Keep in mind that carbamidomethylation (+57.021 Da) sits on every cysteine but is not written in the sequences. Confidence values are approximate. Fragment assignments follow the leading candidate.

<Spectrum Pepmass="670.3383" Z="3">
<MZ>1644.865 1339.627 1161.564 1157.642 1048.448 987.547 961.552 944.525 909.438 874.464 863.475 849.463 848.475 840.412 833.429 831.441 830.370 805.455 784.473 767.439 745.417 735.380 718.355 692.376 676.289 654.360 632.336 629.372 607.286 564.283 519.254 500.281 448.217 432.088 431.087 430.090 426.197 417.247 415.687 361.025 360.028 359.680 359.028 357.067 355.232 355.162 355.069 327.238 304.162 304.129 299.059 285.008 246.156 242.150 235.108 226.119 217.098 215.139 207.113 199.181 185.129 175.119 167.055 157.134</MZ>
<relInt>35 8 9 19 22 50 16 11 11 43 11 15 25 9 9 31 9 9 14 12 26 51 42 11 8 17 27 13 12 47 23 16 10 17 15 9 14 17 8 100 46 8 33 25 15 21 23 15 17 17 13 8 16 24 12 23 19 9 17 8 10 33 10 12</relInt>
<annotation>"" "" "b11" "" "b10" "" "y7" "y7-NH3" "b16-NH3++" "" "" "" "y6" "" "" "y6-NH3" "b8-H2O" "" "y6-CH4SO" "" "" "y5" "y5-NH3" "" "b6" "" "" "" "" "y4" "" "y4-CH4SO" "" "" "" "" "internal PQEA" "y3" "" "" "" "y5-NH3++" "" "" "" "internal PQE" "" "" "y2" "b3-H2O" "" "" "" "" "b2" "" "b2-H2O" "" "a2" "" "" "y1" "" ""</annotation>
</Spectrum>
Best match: FSSPQEATAELLK[Carbamyl]M[Oxidation]LER
Match probability: 90%
Formula: C86H141N23O30S
Monoisotopic mass: 2007.9935 Da
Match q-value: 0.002
Order not fixed by the main ion series: F1-S2, S3-E6, A7-E10

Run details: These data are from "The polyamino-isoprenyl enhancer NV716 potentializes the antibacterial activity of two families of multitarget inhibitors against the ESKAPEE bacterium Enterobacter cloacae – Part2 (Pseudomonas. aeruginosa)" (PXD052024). The specimen is from Pseudomonas aeruginosa BWHPSA046. Peptides were generated by digestion with trypsin. Measured on Q Exactive Plus. Multiply charged fragments may be listed at their singly charged m/z, since the data were charge-deconvoluted.